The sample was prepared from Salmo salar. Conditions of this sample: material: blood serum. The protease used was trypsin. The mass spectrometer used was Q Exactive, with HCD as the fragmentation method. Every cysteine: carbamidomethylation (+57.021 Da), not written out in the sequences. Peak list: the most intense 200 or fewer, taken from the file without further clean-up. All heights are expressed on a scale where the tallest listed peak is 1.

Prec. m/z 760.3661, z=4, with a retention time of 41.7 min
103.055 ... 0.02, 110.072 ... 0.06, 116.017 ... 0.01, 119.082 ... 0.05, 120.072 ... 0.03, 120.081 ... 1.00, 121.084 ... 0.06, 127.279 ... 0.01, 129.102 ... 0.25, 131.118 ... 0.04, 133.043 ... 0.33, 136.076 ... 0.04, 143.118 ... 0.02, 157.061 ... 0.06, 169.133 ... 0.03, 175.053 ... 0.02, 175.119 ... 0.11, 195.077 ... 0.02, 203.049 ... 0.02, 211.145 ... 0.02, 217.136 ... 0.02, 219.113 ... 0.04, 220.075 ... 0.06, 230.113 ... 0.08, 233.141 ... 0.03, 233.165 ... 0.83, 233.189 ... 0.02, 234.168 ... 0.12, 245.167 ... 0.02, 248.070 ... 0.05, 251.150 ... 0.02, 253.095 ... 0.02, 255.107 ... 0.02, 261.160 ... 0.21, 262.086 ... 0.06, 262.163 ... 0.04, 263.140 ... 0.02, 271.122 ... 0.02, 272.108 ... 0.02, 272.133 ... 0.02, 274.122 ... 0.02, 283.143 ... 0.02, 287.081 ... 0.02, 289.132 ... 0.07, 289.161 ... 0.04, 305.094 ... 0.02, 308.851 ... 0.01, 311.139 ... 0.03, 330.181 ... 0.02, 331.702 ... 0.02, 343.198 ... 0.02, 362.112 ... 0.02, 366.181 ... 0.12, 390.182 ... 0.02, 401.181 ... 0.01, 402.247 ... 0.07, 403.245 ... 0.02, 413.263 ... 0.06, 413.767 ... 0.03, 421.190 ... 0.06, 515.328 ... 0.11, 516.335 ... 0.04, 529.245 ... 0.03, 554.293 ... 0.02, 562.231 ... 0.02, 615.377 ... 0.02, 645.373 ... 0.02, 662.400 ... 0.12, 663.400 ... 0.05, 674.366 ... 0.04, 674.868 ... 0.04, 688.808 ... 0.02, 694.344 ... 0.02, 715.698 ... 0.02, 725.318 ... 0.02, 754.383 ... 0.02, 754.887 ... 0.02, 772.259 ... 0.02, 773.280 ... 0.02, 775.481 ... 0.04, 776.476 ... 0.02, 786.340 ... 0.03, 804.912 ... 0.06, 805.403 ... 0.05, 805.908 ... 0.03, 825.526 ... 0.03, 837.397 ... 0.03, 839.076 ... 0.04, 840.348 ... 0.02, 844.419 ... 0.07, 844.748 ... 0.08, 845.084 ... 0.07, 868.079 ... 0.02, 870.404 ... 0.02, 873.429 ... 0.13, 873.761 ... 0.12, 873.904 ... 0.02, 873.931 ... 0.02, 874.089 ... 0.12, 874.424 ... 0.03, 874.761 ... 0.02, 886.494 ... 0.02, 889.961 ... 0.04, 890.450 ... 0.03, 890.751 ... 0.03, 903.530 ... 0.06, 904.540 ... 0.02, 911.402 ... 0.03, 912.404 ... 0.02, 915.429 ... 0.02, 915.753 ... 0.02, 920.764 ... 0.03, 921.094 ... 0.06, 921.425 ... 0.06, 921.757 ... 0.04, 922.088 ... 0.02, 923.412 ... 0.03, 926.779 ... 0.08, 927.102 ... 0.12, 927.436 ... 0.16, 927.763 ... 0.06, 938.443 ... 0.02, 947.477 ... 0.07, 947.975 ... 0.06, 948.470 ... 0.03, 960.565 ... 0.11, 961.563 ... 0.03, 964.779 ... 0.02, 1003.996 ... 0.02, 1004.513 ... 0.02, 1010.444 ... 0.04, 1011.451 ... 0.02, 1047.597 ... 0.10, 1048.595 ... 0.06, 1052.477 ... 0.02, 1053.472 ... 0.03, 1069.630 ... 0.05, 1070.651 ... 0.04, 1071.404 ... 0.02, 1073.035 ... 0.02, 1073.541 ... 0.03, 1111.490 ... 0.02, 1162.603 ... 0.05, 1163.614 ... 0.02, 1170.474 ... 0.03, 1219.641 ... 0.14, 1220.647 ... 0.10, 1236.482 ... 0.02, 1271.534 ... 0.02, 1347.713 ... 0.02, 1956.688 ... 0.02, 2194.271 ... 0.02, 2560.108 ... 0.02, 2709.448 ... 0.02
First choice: FLCSGGSADHIDAVTCKGDSGGALFLLNR [99%]
Molecular formula: C129H204N38O43S2
Monoisotopic mass: 3037.4386 Da
Mass error: -1.1 ppm
Intensity explained: 64%
From protein: C3/C5 convertase (si:ch1073-280e3.1, A0A1S3NRD5)
Taxon: Salmo salar
Precursor neutral mass: 3037.435 Da
Order not fixed by the main ion series: F1-L2, G5-I11, A13-V14, G22-A23
Assignments: 110.072 (H immonium); 120.081 (F immonium); 121.084 (F immonium 13C); 133.043 (C(cam) immonium); 175.119 (y1); 220.075 (internal CS-CO); 233.165 (a2); 234.168 (a2 13C); 248.070 (internal CS); 251.150 (internal HI); 253.095 (internal DH); 261.160 (b2); 262.086 (internal TC); 262.163 (b2 13C); 272.133 (y2-NH3); 274.122 (internal LC); 289.132 (internal CK); 289.161 (y2); 331.702 (y5^2); 362.112 (internal CSGG); 390.182 (internal TCK); 402.247 (y3); 421.190 (b3); 515.328 (y4); 516.335 (y4 13C); 645.373 (y5-NH3); 662.400 (y5); 663.400 (y5 13C); 674.366 (y13^2); 674.868 (y13^2 13C); 754.383 (y14^2); 754.887 (y14^2 13C); 775.481 (y6); 804.912 (y15^2); 844.419 (y25^3); 844.748 (y25^3 13C); 845.084 (y25^3 13C2); 873.429 (y26^3); 873.761 (y26^3 13C); 874.089 (y26^3 13C2); 874.424 (y26^3 13C3); 889.961 (y17^2); 903.530 (y8); 904.540 (y8 13C); 926.779 (y27^3); 947.477 (y18^2); 947.975 (y18^2 13C); 948.470 (y18^2 13C2); 960.565 (y9); 961.563 (y9 13C); 1047.597 (y10); 1048.595 (y10 13C); 1162.603 (y11); 1163.614 (y11 13C); 1219.641 (y12); 1220.647 (y12 13C); 1347.713 (y13)